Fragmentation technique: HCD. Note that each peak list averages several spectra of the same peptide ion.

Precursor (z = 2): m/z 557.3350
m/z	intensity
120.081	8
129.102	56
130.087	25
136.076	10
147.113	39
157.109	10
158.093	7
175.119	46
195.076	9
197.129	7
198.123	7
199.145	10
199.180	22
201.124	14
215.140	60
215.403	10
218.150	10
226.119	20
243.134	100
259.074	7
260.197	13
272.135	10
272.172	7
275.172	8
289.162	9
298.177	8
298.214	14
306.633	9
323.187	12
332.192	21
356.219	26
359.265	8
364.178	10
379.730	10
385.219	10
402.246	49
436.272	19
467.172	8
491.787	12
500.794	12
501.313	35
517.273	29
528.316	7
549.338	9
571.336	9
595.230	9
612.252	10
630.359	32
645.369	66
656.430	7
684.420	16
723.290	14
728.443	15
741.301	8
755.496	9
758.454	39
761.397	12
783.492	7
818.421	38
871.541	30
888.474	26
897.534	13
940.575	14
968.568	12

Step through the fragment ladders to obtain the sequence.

Neutral mass 1112.655 Da (precursor m/z 557.3350, 2+).

In the y series, reading runs from the C-terminus and begins at water plus a proton (19.018):
y1 175.119: +156.101 = R
y2 289.162: +114.043 = N
y3 402.246: +113.084 = L/I
y4 517.273: +115.027 = D
y5 645.369: +128.096 = K
y6 758.454: +113.085 = L/I
y7 871.541: +113.087 = L/I
Intact peptide (MH+) less the final y ion: 242.12 = a mass that would fit E + L/I, or K + N

b ions: N-terminus first, starting mass one proton (1.007):
b2 243.134: +242.127 = a mass that would fit E + L/I, or K + N
b3 356.219: +113.085 = L/I

Sequence with mass gaps: <242.127>LLKDLNR. Mass does not tell L from I, so L stands for either.

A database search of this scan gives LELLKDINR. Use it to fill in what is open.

242.127 Da is LE, whose residues add up to 242.127.
Calculated mass 1112.655 Da; observed 1112.655 Da.

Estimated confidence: very high
Fragment matches: 175.119: y1; 289.162: y2; 402.246: y3; 517.273: y4; 645.369: y5; 323.187: y5++; 758.454: y6; 379.730: y6++; 871.541: y7; 436.272: y7++; 500.794: y8++; 243.134: b2; 356.219: b3; 157.109: y1-H2O; 158.093: y1-NH3; 272.135: y2-NH3; 385.219: y3-NH3; 491.787: y8-H2O++; 215.140: a2